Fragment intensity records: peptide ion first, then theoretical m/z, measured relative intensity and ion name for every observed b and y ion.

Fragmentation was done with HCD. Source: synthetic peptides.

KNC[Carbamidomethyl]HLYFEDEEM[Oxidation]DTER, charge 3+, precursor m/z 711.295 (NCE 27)
175.119 / 26 y1
243.145 / 3 b2
270.621 / 13 b4^2
304.162 / 16 y2
327.163 / 49 b5^2
334.139 / 7 y5^2
398.661 / 5 y6^2
403.176 / 5 b3
405.209 / 48 y3
408.695 / 84 b6^2
463.182 / 3 y7^2
482.229 / 68 b7^2
520.236 / 62 y4
520.695 / 8 y8^2
540.235 / 75 b4
546.750 / 84 b8^2
585.217 / 5 y9^2
604.264 / 88 b9^2
653.319 / 100 b5
658.751 / 19 y10^2
667.272 / 79 y5
668.785 / 53 b10^2
733.306 / 38 b11^2
740.283 / 11 y11^2
796.314 / 71 y6
796.825 / 4 y12^2
806.824 / 8 b12^2
816.382 / 73 b6
864.337 / 8 b13^2
865.354 / 8 y13^2
925.357 / 48 y7
945.369 / 3 y14^2
963.451 / 23 b7
1002.391 / 15 y15^2
1040.384 / 100 y8
1092.493 / 18 b8
1169.426 / 60 y9
1207.520 / 13 b9
1316.495 / 44 y10
1336.563 / 9 b10
1465.605 / 2 b11
1479.558 / 13 y11
1592.642 / 2 y12

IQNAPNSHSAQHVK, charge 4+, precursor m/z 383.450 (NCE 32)
147.113 / 57 y1
242.150 / 50 b2
246.181 / 49 y2
256.153 / 9 y4^2
335.188 / 6 y6^2
356.193 / 20 b3
368.856 / 53 y10^3
383.240 / 51 y3
403.717 / 35 y7^2
427.230 / 7 b4
447.233 / 27 y8^2
504.254 / 67 y9^2
511.299 / 14 y4
552.781 / 100 y10^2
582.336 / 24 y5
588.299 / 18 y11^2
669.368 / 90 y6
806.427 / 19 y7
893.459 / 26 y8
1007.502 / 9 y9

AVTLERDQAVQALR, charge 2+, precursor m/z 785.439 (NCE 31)
171.113 / 22 b2
175.119 / 100 y1
272.160 / 23 b3
288.203 / 8 y2
359.240 / 18 y3
487.299 / 9 y4
528.799 / 63 y9^2
586.367 / 11 y5
641.841 / 17 b12^2
657.404 / 12 y6
670.388 / 8 b6
700.386 / 9 y12^2
900.490 / 24 y8
913.474 / 10 b8
984.511 / 14 b9
1056.591 / 8 y9
1083.579 / 30 b10
1211.638 / 18 b11
1282.675 / 26 b12
1395.759 / 37 b13

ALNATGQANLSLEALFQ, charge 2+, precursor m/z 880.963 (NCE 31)
147.076 / 88 y1
185.128 / 11 b2
294.145 / 100 y2
299.171 / 12 b3
370.208 / 12 b4
471.256 / 5 b5
656.336 / 9 b7
727.373 / 11 b8
841.416 / 6 b9
954.500 / 19 b10
1041.532 / 9 b11
1283.659 / 6 b13

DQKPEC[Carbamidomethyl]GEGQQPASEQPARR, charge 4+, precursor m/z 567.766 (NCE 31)
175.119 / 4 y1
244.093 / 10 b2
314.188 / 2 y5^2
337.849 / 10 y9^3
457.744 / 5 y8^2
472.693 / 3 b8^2
501.203 / 4 b9^2
506.270 / 100 y9^2
570.299 / 23 y10^2
632.959 / 7 y17^3
634.329 / 7 y11^2
662.839 / 17 y12^2
675.657 / 16 y18^3
727.361 / 3 y13^2
755.871 / 7 y14^2
944.378 / 3 b8
1129.458 / 3 b10

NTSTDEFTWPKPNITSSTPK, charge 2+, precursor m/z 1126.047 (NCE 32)
147.113 / 7 y1
216.098 / 12 b2
244.166 / 39 y2
345.213 / 10 y3
432.245 / 3 y4
519.205 / 4 b5
519.277 / 7 y5
585.330 / 4 y11^2
620.325 / 6 y6
648.247 / 7 b6
678.370 / 4 y12^2
795.316 / 3 b7
802.428 / 6 y14^2
866.949 / 9 y15^2
896.363 / 5 b8
924.462 / 4 y16^2
944.505 / 39 y9
974.986 / 6 y17^2
1018.502 / 12 y18^2
1069.026 / 4 y19^2
1072.600 / 8 y10
1082.443 / 3 b9
1169.652 / 100 y11
1355.732 / 25 y12
1456.779 / 16 y13
1603.848 / 9 y14
1732.891 / 3 y15

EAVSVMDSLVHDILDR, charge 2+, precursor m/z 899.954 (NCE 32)
175.119 / 23 y1
201.087 / 43 b2
290.146 / 4 y2
300.155 / 20 b3
387.187 / 15 b4
403.230 / 6 y3
516.314 / 19 y4
534.296 / 7 y9^2
631.341 / 21 y5
657.330 / 17 y11^2
706.864 / 15 y12^2
750.380 / 37 y13^2
768.400 / 57 y6
799.914 / 23 y14^2
835.433 / 5 y15^2
867.468 / 40 y7
980.552 / 15 y8
1067.584 / 44 y9
1182.611 / 55 y10
1283.594 / 5 b12
1313.652 / 100 y11
1412.720 / 21 y12
1499.752 / 38 y13

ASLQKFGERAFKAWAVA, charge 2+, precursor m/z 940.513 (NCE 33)
159.076 / 9 b2
189.123 / 7 y2
272.160 / 7 b3
400.219 / 18 b4
528.314 / 6 b5
618.330 / 5 b11^2
645.372 / 6 y6
675.382 / 22 b6
682.378 / 27 b12^2
717.896 / 49 b13^2
732.404 / 5 b7
810.936 / 61 b14^2
846.454 / 100 b15^2
861.446 / 6 b8
861.478 / 6 y15^2
895.989 / 69 b16^2
904.994 / 12 y16^2
1017.548 / 30 b9
1019.578 / 7 y9
1088.585 / 6 b10
1205.643 / 27 y11
1235.653 / 24 b11
1352.711 / 32 y12
1363.748 / 22 b12
1434.785 / 17 b13
1480.806 / 13 y13

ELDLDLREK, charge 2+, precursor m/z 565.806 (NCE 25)
147.113 / 24 y1
243.134 / 52 b2
273.174 / 1 y4^2
276.155 / 11 y2
330.687 / 2 y5^2
358.161 / 50 b3
387.229 / 54 y6^2
432.257 / 21 y3
444.743 / 95 y7^2
471.245 / 7 b4
501.285 / 72 y8^2
545.341 / 90 y4
586.272 / 17 b5
660.367 / 78 y5
699.356 / 1 b6
773.452 / 46 y6
855.457 / 7 b7
888.479 / 100 y7
984.500 / 13 b8
1001.563 / 2 y8